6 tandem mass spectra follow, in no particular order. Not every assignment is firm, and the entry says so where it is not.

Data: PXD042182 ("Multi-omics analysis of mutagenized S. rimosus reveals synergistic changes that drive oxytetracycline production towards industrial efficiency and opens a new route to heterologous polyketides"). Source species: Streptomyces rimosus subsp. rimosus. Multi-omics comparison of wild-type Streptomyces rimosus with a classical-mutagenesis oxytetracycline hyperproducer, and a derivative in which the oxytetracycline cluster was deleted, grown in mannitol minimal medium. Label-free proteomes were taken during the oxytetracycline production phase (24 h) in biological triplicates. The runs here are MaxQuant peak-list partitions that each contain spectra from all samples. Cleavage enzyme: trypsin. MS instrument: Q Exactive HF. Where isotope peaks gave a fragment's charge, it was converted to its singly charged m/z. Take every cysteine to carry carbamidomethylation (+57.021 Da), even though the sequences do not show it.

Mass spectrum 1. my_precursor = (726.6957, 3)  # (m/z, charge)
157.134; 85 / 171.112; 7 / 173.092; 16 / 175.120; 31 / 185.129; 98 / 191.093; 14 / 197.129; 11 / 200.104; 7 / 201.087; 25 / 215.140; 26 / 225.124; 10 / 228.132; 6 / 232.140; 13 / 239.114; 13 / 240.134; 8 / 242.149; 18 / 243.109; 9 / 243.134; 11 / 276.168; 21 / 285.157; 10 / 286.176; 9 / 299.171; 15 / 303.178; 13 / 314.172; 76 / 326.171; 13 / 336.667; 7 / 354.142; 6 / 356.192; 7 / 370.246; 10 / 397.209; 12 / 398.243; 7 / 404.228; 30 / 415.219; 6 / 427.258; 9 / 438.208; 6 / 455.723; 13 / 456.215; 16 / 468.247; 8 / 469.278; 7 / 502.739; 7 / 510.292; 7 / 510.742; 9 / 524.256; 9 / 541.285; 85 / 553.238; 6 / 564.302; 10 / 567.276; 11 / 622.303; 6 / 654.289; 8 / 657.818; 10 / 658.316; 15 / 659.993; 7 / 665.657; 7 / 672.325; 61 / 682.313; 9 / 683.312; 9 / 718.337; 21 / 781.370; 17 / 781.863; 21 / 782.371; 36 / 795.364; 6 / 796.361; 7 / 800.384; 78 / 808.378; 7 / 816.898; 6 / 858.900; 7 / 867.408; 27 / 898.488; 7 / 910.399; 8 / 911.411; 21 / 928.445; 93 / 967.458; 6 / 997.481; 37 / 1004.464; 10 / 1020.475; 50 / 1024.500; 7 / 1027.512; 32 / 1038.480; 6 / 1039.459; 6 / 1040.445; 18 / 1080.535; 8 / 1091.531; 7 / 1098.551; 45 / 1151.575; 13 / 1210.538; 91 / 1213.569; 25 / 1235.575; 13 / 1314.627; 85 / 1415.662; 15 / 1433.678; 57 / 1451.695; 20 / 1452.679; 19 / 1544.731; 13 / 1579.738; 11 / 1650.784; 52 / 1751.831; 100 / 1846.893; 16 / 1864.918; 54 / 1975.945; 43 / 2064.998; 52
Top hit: LAELTAQHTDAVQQMHQTR [99%]
Modified residues: none; Molecular formula: C90H148N30O31S; Intensity explained: 75%
Interpreted peaks:
157.134  a2
171.112  internal AV
173.092  internal TA
175.120  y1
185.129  b2
197.129  internal LT-H2O
200.104  internal AQ
201.087  internal AE
215.140  internal LT
225.124  internal EL-H2O
239.114  internal HT
243.134  internal EL
276.168  y2
286.176  a3
299.171  internal AVQ
314.172  b3
336.667  y5 2+
354.142  internal HTD
356.192  internal VQQ
404.228  y3
415.219  internal AELT
427.258  b4
438.208  internal TAQH
455.723  y7-H2O 2+
456.215  y7-NH3 2+
510.292  b5-H2O
524.256  y4-NH3
541.285  y4
657.818  y11 2+
658.316  y11 2+ isotope
672.325  y5
781.370  y13-H2O 2+
781.863  y13-NH3 2+
782.371  y6-H2O
800.384  y6
816.898  y14-H2O 2+
867.408  y15-H2O 2+
911.411  y7-NH3
928.445  y7
997.481  y17 2+
1027.512  y8
1080.535  b10
1098.551  y9
1151.575  b11
1213.569  y10
1314.627  y11
1433.678  y12-H2O
1451.695  y12
1579.738  y13
1650.784  y14
1751.831  y15
1846.893  y16-H2O
1864.918  y16
1975.945  y17-H2O
2064.998  y18

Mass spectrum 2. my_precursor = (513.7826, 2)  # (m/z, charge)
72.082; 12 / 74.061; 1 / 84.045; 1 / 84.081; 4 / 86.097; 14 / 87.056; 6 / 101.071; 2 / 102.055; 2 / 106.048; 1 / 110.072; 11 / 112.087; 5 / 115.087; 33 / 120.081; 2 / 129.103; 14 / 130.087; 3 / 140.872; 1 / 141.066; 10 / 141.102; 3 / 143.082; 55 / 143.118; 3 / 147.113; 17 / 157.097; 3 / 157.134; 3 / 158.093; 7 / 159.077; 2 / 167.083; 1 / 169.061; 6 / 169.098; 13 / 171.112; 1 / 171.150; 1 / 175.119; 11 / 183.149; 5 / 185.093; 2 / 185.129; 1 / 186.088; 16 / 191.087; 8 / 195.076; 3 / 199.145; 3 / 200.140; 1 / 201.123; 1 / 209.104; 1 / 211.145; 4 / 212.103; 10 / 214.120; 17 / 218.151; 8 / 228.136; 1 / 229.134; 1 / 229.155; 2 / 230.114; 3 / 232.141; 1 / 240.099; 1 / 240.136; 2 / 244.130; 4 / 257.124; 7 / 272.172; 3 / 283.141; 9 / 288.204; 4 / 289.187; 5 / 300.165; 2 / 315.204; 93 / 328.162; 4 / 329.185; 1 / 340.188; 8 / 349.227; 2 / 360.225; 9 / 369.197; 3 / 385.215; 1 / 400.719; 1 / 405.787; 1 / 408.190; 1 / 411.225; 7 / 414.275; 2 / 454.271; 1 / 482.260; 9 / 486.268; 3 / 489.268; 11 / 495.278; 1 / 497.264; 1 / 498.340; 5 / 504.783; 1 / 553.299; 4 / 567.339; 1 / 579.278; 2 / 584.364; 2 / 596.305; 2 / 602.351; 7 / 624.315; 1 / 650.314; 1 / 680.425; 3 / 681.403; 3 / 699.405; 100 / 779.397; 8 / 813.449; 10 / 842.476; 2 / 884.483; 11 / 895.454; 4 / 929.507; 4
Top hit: AAANPLEAAAK [99%]
Modified residues: none; Molecular formula: C44H75N13O15; Intensity explained: 60%
Interpreted peaks:
84.045  imm. E-H2O
84.081  imm. K-NH3
86.097  imm. L/I
87.056  imm. N
102.055  imm. E
115.087  a2
129.103  y1-H2O
130.087  y1-NH3
143.082  b2
147.113  y1
158.093  internal AN-CO
183.149  internal PL-CO
186.088  internal AN
200.140  y2-H2O
201.123  y2-NH3
211.145  internal PL
212.103  internal NP
214.120  b3
218.151  y2
257.124  internal AAN
283.141  internal ANP
289.187  y3
328.162  b4
340.188  internal PLE
360.225  y4
408.190  b5-NH3
411.225  internal PLEA
482.260  internal PLEAA
489.268  y5
504.783  p-H2O 2+
553.299  internal PLEAAA
602.351  y6
650.314  b7-NH3
699.405  y7
813.449  y8
884.483  y9

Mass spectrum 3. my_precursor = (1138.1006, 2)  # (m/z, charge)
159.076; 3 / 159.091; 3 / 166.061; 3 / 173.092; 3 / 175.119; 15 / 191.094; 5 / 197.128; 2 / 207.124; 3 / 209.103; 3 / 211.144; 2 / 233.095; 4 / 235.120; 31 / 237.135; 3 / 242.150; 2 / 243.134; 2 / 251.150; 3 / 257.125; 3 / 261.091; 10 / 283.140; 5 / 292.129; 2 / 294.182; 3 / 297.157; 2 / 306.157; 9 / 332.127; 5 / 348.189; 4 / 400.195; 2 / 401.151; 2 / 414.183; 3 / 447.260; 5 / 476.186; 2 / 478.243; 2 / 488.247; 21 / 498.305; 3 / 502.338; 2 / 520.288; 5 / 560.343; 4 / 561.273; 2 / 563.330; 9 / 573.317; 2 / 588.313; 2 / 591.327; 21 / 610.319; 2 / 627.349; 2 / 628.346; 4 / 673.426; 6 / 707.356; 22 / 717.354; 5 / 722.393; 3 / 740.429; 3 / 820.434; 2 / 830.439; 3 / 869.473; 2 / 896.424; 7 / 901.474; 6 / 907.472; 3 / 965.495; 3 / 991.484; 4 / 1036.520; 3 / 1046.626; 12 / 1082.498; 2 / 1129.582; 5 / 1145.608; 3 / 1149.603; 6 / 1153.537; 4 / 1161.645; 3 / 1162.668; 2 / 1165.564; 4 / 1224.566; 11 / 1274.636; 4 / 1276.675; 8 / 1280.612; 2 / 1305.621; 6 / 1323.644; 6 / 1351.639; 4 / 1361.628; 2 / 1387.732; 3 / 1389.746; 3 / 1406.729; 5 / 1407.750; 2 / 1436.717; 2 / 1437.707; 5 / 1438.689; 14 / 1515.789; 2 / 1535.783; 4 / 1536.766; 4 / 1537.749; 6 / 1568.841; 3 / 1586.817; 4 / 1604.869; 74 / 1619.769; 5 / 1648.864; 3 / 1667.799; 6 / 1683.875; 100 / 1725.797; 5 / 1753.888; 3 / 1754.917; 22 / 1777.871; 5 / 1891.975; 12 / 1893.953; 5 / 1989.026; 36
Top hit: KQGAIEIEGTVIESLPNAMFK [90%]
Modified residues: none; Molecular formula: C101H167N25O32S; Intensity explained: 10%
Interpreted peaks:
294.182  y2
297.157  b3-NH3
498.305  b5
610.319  b6-NH3
627.349  b6
707.356  y6
740.429  b7
820.434  y7
869.473  b8
907.472  y8
1036.520  y9
1129.582  p-NH3 2+
1149.603  y10
1406.729  y13
1535.783  y14
1568.841  b15
1648.864  y15
Looks chimeric with: TALPHAPAQLEMLALEQAVDR (2+), giving b2 173.092, y1 175.119, b5 520.288, y5 588.313, b6 591.327, y6 717.354, y7 830.439, y8 901.474, y10 1145.608, y11 1274.636, y12 1387.732, y13 1515.789, y14 1586.817, y15 1683.875, y16 1754.917, y17 1891.975, y18 1989.026

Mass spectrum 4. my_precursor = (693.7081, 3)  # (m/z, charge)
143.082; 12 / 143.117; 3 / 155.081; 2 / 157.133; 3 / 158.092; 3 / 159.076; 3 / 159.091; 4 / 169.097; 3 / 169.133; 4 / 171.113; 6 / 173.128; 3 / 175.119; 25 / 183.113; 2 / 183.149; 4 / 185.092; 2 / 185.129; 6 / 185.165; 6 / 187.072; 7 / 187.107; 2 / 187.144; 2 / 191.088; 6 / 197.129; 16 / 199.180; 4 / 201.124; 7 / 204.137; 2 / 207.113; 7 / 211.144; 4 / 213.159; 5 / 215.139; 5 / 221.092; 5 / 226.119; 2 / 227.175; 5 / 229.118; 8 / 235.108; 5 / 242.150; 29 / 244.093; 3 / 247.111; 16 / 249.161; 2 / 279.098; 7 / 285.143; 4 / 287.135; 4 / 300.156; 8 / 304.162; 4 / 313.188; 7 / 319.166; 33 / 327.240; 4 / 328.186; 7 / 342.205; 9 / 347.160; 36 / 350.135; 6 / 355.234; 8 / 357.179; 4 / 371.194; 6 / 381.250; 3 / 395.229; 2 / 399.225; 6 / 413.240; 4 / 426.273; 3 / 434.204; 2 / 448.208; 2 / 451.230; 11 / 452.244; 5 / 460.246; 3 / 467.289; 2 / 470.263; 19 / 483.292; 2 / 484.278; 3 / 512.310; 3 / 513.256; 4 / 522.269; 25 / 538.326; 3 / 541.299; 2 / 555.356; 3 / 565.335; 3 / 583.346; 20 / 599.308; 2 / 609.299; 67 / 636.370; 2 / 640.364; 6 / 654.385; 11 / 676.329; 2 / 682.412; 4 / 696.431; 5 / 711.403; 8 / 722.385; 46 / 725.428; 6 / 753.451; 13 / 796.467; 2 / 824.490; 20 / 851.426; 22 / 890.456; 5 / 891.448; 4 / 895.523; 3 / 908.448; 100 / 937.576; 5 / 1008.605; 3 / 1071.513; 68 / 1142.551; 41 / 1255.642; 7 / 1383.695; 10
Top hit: AAVIDLLGALAYGELSAFER [99%]
Modified residues: none; Molecular formula: C95H151N23O29; Intensity explained: 72%
Interpreted peaks:
143.082  b2
143.117  internal AV-CO
157.133  internal AL-CO
158.092  y1-NH3
159.076  internal SA
171.113  internal AV
173.128  internal LS-CO
175.119  y1
183.113  internal LS-H2O
185.129  internal AL
185.165  internal VI-CO
187.072  internal GE
199.180  internal LL-CO
201.124  internal LS
207.113  internal AY-CO
213.159  internal VI
221.092  internal YG
226.119  y3 2+
227.175  internal LL
229.118  internal ID
235.108  internal AY
242.150  b3
287.135  y2-NH3
300.156  internal GEL
304.162  y2
313.188  internal GALA
327.240  a4
328.186  internal VID
342.205  internal IDL
350.135  internal YGE
355.234  b4
399.225  internal AVID
434.204  y3-NH3
451.230  y3
470.263  b5
522.269  y4
565.335  b6-H2O
583.346  b6
609.299  y5
696.431  b7
722.385  y6
753.451  b8
824.490  b9
851.426  y7
908.448  y8
937.576  b10
1008.605  b11
1071.513  y9
1142.551  y10
1255.642  y11
1383.695  y13

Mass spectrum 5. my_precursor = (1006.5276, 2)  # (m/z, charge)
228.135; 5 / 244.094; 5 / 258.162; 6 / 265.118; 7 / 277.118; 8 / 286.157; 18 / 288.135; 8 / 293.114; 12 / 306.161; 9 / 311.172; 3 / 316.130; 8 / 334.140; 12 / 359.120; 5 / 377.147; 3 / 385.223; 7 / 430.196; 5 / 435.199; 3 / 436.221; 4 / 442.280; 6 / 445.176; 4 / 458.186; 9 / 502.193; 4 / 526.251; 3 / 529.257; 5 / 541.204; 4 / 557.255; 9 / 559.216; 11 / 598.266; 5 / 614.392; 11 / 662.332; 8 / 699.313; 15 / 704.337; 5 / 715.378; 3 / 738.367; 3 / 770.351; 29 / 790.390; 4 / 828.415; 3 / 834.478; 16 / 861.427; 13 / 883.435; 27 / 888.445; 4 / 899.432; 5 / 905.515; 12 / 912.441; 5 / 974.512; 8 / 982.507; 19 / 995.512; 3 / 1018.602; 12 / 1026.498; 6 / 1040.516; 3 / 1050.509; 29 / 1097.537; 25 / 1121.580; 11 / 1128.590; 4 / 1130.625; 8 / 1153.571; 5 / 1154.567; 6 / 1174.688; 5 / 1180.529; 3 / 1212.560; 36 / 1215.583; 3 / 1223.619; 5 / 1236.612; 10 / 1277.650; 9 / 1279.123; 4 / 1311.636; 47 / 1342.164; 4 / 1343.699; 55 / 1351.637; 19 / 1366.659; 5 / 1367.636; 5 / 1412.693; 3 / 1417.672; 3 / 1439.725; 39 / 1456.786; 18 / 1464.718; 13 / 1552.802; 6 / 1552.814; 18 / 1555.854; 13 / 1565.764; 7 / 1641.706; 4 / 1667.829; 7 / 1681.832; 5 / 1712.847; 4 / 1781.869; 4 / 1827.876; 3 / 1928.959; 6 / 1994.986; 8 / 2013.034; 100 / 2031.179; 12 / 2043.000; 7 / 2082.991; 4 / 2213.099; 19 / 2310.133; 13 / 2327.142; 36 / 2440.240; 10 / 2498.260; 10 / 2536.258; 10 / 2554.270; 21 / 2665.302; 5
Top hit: RGDNAPMAVIELVEGEIAK [50%]
Interpreted peaks:
912.441  b9
1154.567  b11
1552.802  b15
1552.814  y15-NH3
1681.832  b16
1781.869  y17-NH3

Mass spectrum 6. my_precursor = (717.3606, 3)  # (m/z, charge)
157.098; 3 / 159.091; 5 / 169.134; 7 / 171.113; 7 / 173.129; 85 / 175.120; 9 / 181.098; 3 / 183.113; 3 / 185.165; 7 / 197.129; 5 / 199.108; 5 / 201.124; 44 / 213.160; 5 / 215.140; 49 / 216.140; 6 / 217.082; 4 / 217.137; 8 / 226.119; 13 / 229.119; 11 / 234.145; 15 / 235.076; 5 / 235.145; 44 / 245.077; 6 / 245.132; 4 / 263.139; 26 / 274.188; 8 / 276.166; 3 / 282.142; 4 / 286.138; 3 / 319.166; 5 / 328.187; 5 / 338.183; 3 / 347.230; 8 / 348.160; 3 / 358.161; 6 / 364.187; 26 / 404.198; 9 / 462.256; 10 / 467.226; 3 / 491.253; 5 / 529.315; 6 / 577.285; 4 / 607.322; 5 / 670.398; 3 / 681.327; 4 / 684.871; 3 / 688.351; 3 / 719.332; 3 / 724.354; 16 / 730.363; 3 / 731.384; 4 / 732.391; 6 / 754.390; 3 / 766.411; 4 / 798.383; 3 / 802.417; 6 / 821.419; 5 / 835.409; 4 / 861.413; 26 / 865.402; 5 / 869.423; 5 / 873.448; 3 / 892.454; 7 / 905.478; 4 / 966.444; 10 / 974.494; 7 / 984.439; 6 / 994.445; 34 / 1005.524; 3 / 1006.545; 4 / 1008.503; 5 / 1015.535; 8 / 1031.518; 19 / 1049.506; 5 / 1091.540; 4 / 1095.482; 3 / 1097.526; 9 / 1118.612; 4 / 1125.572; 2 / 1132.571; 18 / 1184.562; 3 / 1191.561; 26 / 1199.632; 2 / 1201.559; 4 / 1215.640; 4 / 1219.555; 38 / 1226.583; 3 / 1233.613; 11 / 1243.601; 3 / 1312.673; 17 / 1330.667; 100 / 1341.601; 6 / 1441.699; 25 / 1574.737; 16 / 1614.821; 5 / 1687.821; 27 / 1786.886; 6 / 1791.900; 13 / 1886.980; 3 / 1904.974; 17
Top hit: TVYVLDEPTTGLHFDDISK [99%]
Modified residues: none; Molecular formula: C97H148N22O33; Intensity explained: 56%
Interpreted peaks:
171.113  internal GL
173.129  a2
181.098  internal PT-H2O
183.113  b2-H2O
185.165  internal VL-CO
199.108  internal PT
201.124  b2
213.160  internal VL
217.082  internal DE-CO
229.119  internal LD
234.145  y2
235.145  internal VY-CO
245.077  internal DE
263.139  internal VY
328.187  internal VLD
347.230  y3
358.161  internal LDE
364.187  b3
462.256  y4
491.253  internal YVLD
577.285  y5
607.322  internal PTTGLH
724.354  y6
730.363  y13 2+
835.409  y15-H2O 2+
861.413  y7
974.494  y8
1031.518  y9
1132.571  y10
1233.613  y11
1330.667  y12
1441.699  y13-H2O
1574.737  y14
1687.821  y15
1786.886  y16